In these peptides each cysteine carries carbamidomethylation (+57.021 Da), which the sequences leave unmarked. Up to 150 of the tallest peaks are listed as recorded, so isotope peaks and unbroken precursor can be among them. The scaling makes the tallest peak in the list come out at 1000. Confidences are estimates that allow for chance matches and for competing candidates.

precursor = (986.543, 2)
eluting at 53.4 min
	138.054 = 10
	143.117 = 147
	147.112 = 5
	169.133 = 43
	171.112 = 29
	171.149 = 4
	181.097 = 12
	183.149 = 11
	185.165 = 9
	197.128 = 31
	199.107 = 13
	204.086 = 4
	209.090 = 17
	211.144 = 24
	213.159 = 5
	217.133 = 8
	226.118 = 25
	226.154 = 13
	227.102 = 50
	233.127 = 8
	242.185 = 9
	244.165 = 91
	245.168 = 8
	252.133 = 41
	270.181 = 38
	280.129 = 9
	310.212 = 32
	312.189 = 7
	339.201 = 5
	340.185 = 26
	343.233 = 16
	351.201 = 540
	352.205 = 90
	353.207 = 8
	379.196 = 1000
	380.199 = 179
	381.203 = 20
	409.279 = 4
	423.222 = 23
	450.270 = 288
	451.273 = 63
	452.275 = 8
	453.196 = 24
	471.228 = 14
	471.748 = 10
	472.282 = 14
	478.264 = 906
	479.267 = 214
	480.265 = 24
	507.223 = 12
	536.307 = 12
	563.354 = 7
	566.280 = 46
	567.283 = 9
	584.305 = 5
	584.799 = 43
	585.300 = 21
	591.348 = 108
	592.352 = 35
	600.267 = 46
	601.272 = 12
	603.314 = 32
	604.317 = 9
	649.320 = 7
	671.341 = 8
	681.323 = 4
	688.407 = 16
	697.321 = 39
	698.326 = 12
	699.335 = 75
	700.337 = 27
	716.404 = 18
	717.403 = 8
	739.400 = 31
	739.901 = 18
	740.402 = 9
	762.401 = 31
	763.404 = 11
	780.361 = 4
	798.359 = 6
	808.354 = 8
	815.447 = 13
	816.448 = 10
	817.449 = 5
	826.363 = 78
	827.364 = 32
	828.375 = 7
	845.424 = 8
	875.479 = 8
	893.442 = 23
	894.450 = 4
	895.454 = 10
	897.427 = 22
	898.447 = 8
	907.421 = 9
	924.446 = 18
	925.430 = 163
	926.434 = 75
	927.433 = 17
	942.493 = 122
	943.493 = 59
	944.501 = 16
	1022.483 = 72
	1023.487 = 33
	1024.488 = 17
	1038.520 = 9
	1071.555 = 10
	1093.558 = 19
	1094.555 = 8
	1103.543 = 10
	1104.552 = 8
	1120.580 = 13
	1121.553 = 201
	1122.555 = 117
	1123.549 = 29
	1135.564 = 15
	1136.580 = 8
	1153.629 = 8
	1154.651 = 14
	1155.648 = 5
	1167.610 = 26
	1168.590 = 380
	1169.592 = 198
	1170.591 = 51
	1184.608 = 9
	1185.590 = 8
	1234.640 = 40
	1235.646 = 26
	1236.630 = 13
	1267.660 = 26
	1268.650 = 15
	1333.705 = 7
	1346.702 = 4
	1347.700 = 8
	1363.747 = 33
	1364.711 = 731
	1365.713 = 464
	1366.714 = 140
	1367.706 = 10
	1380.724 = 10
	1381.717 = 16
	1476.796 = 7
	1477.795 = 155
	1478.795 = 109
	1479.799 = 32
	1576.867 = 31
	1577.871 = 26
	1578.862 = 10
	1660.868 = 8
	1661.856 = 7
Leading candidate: QPAVVLPVPQ(+0.98)PEIMEVPK (very strong)
Matched intensity: 71%
Cleavages seen: 13 of 17
Protein's organism: Homo sapiens
Neutral mass: 1971.071 Da
Peak labels: 379.196 [b4-17], 478.264 [b5-17], 1364.711 [y12], 1365.713 [y12 M+1], 1168.590 [y10], 479.267 [b5-17 M+1], 1169.592 [y10 M+1], 380.199 [b4-17 M+1], 1477.795 [y13], 143.117 [internal-AV-28], 1366.714 [y12 M+2], 942.493 [y8], 1478.795 [y13 M+1], 591.348 [b6-17], 244.165 [y2], 699.335 [internal-PEIMEV], 943.493 [y8 M+1], 1170.591 [y10 M+2], 227.102 [internal-PQ(+0.98)], 566.280 [internal-PQ(+0.98)PEI], 600.267 [internal-PEIME], 169.133 [internal-PV-28], 584.799 [y10^2], 697.321 [internal-PQ(+0.98)PEIM], 270.181 [internal-AVV], 592.352 [b6-17 M+1], 1479.799 [y13 M+2], 310.212 [internal-VLP], 603.314 [y5], 197.128 [internal-PV], 739.400 [y13^2], 1576.867 [y14], 171.112 [internal-AV], 700.337 [internal-PEIMEV M+1], 1267.660 [y11], 340.185 [internal-PEI], 1577.871 [y14 M+1], 226.118 [b2], 211.144 [internal-LP], 453.196 [internal-PQ(+0.98)PE], 423.222 [internal-PVPQ(+0.98)], 585.300 [y10^2 M+1], 381.203 [b4-17 M+2], 739.901 [y13^2 M+1], 716.404 [y6], 209.090 [b2-17], 343.233 [y3], 688.407 [b7-17], 944.501 [y8 M+2], 472.282 [y4], 471.228 [internal-PEIM], 226.154 [y2-18], 199.107 [internal-PQ(+0.98)-28], 601.272 [internal-PEIME M+1], 698.326 [internal-PQ(+0.98)PEIM M+1], 183.149 [internal-LP-28], 1367.706 [y12 M+3], 1578.862 [y14 M+2], 280.129 [b3-17], 604.317 [y5 M+1], 567.283 [internal-PQ(+0.98)PEI M+1], 185.165 [internal-VL-28], 740.402 [y13^2 M+2], 245.168 [y2 M+1], 1347.700 [y12-17], 717.403 [y6 M+1], 649.320 [internal-PVPQ(+0.98)PE], 213.159 [internal-VL], 147.112 [y1], 409.279 [internal-VVLP], 1346.702 [y12-18]

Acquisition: Sample origin: Homo sapiens. Sample details: material: breast milk. Precursor fragmentation: HCD.